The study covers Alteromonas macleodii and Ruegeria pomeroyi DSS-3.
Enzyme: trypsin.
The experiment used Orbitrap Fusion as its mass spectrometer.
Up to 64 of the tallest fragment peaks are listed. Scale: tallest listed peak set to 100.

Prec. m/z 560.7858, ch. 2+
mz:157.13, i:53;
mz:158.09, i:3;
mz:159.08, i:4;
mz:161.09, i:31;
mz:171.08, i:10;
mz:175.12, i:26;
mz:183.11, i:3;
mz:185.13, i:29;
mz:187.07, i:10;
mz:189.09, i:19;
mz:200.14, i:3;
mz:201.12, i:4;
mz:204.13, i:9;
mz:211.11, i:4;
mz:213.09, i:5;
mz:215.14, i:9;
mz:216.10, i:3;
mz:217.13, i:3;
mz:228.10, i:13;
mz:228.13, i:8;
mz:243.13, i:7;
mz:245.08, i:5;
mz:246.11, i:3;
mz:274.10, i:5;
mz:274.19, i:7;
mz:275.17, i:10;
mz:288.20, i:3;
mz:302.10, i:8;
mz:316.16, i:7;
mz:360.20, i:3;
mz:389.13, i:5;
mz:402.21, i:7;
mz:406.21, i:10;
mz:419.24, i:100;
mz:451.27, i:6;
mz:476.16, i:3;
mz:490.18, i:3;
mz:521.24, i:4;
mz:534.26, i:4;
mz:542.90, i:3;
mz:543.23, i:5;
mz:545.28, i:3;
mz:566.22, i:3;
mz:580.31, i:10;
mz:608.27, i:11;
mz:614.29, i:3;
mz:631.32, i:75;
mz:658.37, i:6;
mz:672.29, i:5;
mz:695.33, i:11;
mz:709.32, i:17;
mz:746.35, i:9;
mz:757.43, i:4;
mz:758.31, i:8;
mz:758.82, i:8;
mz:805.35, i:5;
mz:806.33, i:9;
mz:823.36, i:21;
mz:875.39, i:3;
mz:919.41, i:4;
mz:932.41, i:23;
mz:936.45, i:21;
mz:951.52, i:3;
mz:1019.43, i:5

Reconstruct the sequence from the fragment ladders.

Precursor at m/z 560.7858 and 2+, hence neutral mass 1119.557 Da.

y ions read from the C-terminal end; the starting point is water plus a proton (19.018):
y2 204.13: +185.11 = possibly G + K
y3 275.17: +71.04 = A
y4 406.21: +131.04 = M
y5 521.24: +115.03 = D
y6 608.27: +87.03 = S
y7 709.32: +101.05 = T
y8 823.36: +114.04 = N
y9 936.45: +113.09 = L/I
From the end of the y ladder to the whole peptide (MH+): 184.11 = possibly A + L/I

So far the sequence reads [184.11]LNTSDMA[185.11], with masses in place of the unread parts. Read L as L or I.

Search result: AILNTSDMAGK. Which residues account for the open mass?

184.11: AI, 184.121 by calculation
185.11: GK, 185.116 by calculation
Whole peptide: calculated 1119.559 Da, measured 1119.557.

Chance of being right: 99%
Ion assignments: 157.13 a2, 185.13 b2, 204.13 y2, 275.17 y3, 406.21 y4, 521.24 y5, 608.27 y6, 709.32 y7, 805.35 y8-H2O, 806.33 y8-NH3, 823.36 y8, 919.41 y9-NH3, 936.45 y9
Likely also present: TSGEDPDPFR, charge 2, m/z 560.75; its peaks: 175.12 y1, 189.09 b2, 246.11 b3, 419.24 y3, 490.18 b5, 534.26 y4, 631.32 y5, 746.35 y6, 875.39 y7, 932.41 y8